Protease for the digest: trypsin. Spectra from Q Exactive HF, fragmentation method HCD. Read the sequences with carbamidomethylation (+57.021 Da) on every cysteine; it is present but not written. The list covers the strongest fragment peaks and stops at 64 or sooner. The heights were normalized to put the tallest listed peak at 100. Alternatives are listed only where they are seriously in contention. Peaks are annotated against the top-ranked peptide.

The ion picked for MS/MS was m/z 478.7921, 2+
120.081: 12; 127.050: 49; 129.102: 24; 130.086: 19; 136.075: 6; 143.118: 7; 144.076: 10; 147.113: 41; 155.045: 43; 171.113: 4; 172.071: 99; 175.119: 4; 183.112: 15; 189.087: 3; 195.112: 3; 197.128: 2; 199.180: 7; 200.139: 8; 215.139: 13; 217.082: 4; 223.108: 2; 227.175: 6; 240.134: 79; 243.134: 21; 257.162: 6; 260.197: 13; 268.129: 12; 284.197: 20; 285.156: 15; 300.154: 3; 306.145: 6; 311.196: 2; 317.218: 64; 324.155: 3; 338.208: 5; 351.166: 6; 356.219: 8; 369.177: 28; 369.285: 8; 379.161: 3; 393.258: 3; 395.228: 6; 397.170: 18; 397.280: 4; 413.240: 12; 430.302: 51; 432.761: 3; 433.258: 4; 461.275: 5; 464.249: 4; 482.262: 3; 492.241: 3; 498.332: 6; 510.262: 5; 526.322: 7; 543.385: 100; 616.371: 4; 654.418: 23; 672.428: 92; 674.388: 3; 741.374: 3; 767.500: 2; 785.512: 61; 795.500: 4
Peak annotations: y1 at 147.113 | y2 at 260.197 | y3 at 317.218 | y4 at 430.302 | y5 at 543.385 | y6 at 672.428 | y7 at 785.512 | y7^2 at 393.258 | b2 at 172.071 | b3 at 285.156 | y1-H2O at 129.102 | y1-NH3 at 130.086 | y6-H2O at 654.418 | y7-H2O at 767.500 | b2-NH3 at 155.045 | b3-NH3 at 268.129 | b4-NH3 at 397.170 | a2 at 144.076 | a3 at 257.162 | int. LG-CO at 143.118 | int. LG at 171.113 | int. LL-CO at 199.180 | int. LE-CO at 215.139 | int. LL at 227.175 | int. LE at 243.134 | int. LLG at 284.197 | int. LEL-H2O at 338.208 | int. LEL at 356.219 | int. LLGL at 397.280 | int. ELLG at 413.240
Interpretation: GNLELLGLK
Est. probability: 99%
Molecular formula: C43H77N11O13 | Precursor error: -0.6 ppm | Share of listed intensity explained: 72% | Cleavages seen: 7 of 8 | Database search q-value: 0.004 | Order not shown by the fragments: G1-N2